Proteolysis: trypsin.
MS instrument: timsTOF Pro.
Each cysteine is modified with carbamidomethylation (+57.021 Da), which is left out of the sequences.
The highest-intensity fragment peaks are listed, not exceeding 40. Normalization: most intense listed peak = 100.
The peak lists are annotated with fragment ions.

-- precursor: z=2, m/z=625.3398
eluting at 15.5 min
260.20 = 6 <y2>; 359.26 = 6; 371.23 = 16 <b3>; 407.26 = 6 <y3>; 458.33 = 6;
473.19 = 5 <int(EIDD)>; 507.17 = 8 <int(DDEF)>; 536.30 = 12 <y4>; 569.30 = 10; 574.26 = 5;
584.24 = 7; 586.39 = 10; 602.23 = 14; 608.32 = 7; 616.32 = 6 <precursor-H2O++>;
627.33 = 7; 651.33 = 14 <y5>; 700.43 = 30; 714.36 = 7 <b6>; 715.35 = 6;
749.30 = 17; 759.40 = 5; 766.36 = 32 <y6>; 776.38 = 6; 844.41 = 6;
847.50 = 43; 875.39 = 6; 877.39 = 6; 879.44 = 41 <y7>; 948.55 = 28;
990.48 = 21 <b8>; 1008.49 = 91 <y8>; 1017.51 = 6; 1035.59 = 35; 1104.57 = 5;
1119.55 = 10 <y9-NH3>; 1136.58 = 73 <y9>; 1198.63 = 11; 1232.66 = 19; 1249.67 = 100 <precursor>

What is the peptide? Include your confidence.
LKEIDDEFIK
Match confidence: 0.99
Other contenders: none

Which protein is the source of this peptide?
Atlastin-1 (Atl1, Q8BH66), residues 286 to 295.

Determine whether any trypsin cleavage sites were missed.
Uncut after K2; total 1.

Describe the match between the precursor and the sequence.
Calculated m/z: 625.3374; error: +3.9 ppm.

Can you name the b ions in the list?
b3, b6 and b8.